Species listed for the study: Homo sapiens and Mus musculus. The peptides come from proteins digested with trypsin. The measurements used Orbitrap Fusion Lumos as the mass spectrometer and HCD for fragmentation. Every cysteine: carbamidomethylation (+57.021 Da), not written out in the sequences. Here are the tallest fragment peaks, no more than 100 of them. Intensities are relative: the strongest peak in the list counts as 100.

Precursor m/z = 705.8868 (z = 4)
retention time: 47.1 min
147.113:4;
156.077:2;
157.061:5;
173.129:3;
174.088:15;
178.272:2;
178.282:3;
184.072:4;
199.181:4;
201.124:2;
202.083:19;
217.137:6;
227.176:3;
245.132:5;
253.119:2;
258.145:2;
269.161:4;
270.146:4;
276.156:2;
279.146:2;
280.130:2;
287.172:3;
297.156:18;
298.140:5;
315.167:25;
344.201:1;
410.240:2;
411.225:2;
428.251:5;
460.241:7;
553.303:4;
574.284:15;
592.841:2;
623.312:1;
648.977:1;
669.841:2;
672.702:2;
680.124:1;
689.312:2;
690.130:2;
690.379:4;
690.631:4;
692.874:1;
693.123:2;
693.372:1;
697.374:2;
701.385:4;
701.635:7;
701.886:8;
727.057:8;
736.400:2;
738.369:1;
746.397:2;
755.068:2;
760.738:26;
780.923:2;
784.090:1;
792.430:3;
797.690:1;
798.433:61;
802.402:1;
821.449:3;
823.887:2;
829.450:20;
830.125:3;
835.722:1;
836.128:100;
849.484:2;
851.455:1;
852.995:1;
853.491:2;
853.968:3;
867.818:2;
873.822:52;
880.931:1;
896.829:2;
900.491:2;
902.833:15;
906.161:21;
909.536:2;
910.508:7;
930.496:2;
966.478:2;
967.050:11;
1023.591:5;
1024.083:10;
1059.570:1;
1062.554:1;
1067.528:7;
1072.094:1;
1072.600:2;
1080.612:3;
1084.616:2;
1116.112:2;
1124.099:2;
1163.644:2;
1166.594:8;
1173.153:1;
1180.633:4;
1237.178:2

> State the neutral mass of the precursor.
That works out to 2819.518 Da: (m/z − 1.00728) × 4.

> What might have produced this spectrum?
{"NSIILTYRTTPGTLARFLIDNPSEK": "99%"}

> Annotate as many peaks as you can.
mz,ion
147.113,y1
276.156,y2
460.241,y4
574.284,y5
689.312,y6
802.402,y7
1062.554,y9
701.886,y12^2
780.923,y14^2
829.450,y15^2
553.303,y15^3
930.496,y17^2
672.702,y18^3
727.057,y19^3
760.738,y20^3
798.433,y21^3
836.128,y22^3
873.822,y23^3
902.833,y24^3
202.083,b2
315.167,b3
428.251,b4
1163.644,b10
258.145,y2-H2O
693.372,y12-NH3^2
184.072,b2-H2O
297.156,b3-H2O
298.140,b3-NH3
410.240,b4-H2O
411.225,b4-NH3
174.088,a2
287.172,a3
701.385,precursor-H2O^4
701.635,precursor-NH3^4
173.129,int(SI-CO)
199.181,int(II-CO)
201.124,int(SI)
227.176,int(II)